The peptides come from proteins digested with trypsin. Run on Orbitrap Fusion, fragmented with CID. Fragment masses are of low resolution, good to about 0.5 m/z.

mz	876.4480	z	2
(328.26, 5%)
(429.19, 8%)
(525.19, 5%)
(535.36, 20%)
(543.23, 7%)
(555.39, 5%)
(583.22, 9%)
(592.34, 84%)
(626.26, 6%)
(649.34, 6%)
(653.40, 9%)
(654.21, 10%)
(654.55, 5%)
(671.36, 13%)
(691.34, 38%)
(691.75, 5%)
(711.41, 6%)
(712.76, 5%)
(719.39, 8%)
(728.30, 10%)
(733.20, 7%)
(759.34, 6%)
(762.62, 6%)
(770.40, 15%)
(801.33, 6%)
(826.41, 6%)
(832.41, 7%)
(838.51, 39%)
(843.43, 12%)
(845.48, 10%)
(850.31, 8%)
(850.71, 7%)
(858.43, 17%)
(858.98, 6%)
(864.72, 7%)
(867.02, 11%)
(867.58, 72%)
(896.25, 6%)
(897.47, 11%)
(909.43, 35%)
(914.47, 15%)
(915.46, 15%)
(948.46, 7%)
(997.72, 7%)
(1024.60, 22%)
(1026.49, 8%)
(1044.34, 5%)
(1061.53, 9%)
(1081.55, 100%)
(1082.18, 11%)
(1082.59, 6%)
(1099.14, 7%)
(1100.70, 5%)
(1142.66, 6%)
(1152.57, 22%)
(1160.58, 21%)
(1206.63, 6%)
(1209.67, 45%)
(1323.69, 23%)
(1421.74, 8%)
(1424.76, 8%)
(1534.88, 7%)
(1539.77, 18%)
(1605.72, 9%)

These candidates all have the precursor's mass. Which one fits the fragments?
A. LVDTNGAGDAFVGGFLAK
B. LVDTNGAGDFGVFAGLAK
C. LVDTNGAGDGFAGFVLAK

The peptide is LVDTNGAGDAFVGGFLAK (A).

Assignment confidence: 99%
Fragment assignments: 535.36 [y(5)+], 592.34 [y(6)+], 691.34 [y(7)+], 838.51 [y(8)+], 909.43 [y(9)+], 1024.60 [y(10)+], 1081.55 [y(11)+], 1152.57 [y(12)+], 1209.67 [y(13)+], 1323.69 [y(14)+], 1424.76 [y(15)+], 1539.77 [y(16)+], 770.40 [y(16)++], 328.26 [b(3)+], 429.19 [b(4)+], 543.23 [b(5)+], 671.36 [b(7)+], 728.30 [b(8)+], 843.43 [b(9)+], 914.47 [b(10)+], 1061.53 [b(11)+], 1160.58 [b(12)+], 1421.74 [b(15)+], 1534.88 [b(16)+], 1605.72 [b(17)+], 525.19 [b(5)-H2O+], 583.22 [b(6)-NH3+], 654.21 [b(7)-NH3+], 711.41 [b(8)-NH3+], 826.41 [b(9)-NH3+], 897.47 [b(10)-NH3+], 1142.66 [b(12)-H2O+], 653.40 [b(7)-H2O+ or y(14)-H2O++], 867.58 [prec-H2O++]